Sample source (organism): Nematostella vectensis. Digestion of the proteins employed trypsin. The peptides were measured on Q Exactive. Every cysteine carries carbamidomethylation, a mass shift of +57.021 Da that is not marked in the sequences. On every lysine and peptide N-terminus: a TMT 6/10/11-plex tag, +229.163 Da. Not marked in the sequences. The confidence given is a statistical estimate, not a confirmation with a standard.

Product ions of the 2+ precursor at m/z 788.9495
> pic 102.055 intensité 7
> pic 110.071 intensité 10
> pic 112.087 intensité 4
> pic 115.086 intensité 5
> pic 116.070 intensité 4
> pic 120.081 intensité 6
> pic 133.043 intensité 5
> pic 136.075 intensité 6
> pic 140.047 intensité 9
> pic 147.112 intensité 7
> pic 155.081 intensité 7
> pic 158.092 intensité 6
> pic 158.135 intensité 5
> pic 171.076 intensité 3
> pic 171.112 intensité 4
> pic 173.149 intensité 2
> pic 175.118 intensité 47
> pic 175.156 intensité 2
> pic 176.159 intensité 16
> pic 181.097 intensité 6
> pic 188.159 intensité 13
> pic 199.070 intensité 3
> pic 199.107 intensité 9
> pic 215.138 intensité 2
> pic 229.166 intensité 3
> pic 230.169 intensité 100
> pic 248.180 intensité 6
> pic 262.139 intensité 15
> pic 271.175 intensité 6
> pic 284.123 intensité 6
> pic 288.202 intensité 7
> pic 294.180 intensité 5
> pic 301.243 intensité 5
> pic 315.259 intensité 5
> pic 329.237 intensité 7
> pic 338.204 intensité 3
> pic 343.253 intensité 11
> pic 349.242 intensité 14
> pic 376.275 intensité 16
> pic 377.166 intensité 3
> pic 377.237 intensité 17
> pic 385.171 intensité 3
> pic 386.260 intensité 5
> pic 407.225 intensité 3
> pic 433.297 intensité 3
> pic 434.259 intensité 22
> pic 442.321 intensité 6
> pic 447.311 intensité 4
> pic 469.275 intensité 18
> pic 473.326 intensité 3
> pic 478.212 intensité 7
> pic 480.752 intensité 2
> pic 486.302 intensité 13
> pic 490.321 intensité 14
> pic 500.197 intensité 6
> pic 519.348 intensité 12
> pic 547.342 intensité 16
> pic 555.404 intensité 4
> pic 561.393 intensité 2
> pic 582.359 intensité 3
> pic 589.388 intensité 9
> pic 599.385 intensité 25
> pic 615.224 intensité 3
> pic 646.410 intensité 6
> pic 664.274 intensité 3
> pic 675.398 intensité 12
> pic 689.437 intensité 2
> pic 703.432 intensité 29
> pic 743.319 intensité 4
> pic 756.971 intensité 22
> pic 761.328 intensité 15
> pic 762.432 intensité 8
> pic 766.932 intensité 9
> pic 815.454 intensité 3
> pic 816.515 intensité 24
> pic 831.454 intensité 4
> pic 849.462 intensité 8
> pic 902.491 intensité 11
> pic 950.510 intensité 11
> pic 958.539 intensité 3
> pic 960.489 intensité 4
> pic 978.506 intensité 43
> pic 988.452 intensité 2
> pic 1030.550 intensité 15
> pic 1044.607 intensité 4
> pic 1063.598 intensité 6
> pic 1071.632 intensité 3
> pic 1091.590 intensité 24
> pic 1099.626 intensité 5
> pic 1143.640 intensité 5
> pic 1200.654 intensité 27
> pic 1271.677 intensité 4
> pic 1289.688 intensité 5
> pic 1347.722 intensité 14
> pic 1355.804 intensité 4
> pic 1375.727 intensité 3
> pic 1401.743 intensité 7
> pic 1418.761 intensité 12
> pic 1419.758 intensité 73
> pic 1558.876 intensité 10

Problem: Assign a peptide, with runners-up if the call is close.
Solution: FGIQSSELPTIR
Estimated confidence: 99%

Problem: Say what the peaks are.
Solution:
175.12 y1
288.20 y2
486.30 y4
599.39 y5
815.45 y7
902.49 y8
1030.55 y9
1143.64 y10
1200.65 y11
377.24 b1
434.26 b2
547.34 b3
675.40 b4
762.43 b5
849.46 b6
978.51 b7
1091.59 b8
1289.69 b10
158.09 y1-NH3
271.18 y2-NH3
469.28 y4-NH3
582.36 y5-NH3
831.45 b6-H2O
960.49 b7-H2O
1271.68 b10-H2O
349.24 a1
519.35 a3
950.51 a7
1063.60 a8
102.06 immonium E
112.09 immonium R-NH3
120.08 immonium F
230.17 cleaved tag

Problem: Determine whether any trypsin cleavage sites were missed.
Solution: Zero.

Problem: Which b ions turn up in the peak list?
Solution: b1, b2, b3, b4, b5, b6, b7, b8 and b10.